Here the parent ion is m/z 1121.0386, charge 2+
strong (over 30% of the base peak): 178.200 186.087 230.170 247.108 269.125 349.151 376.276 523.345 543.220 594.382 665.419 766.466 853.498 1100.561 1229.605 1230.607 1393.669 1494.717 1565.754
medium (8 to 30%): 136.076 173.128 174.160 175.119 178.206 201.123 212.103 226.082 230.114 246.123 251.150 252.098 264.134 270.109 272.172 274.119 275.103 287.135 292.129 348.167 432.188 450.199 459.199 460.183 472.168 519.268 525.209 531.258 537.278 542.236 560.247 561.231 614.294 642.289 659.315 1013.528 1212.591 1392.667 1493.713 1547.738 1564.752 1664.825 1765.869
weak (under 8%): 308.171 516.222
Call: QYGQTVATYESC[+57.0215]STAAFK[+229.1629] (prob. 0.99)
PTMs: carbamidomethylation on C12 and a TMT 6/10/11-plex tag on K18; Formula: C95[13C]4H150N23[15N]O33S; Intensity explained: 64%; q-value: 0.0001; Source protein: Carnitine O-palmitoyltransferase 2, mitochondrial (Cpt2, P52825); Residues: 478-495; Neutral mass: 2240.063 Da; Residues whose order the peaks leave open: Q1-Y2, Q4-V6
Assigned peaks: imm(Y) 136.08, int(TV-CO) 173.13, int(GQ) 186.09, int(TV) 201.12, int(QT-H2O) 212.10, int(QT) 230.11, cleaved tag 230.17, a2 264.13, int(GQT-H2O) 269.13, b2-H2O 274.12, b2-NH3 275.10, int(GQT) 287.14, b2 292.13, b3 349.15, y1 376.28, int(YGQT) 450.20, b4-H2O 459.20, b4-NH3 460.18, y2 523.35, b5-H2O 560.25, b5-NH3 561.23, y3 594.38, b6-H2O 659.32, y4 665.42, y5 766.47, y6 853.50, y7 1013.53, y8 1100.56, y9 1229.61, y9 13C 1230.61, y10 1392.67, y11 1493.71, y12-NH3 1547.74, y12 1564.75

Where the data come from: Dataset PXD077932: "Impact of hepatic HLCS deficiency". Taxonomy: Mus musculus. Conditions of this sample: run type: fraction series; material: liver; genotype: Hlcs floxed; time: 24 h fasted; tmt mix: eGFP-injected control and iCre-injected Hlcs liver knockout; fraction: 19. Digestion: trypsin. Spectra from Orbitrap Fusion Lumos, fragmentation method HCD.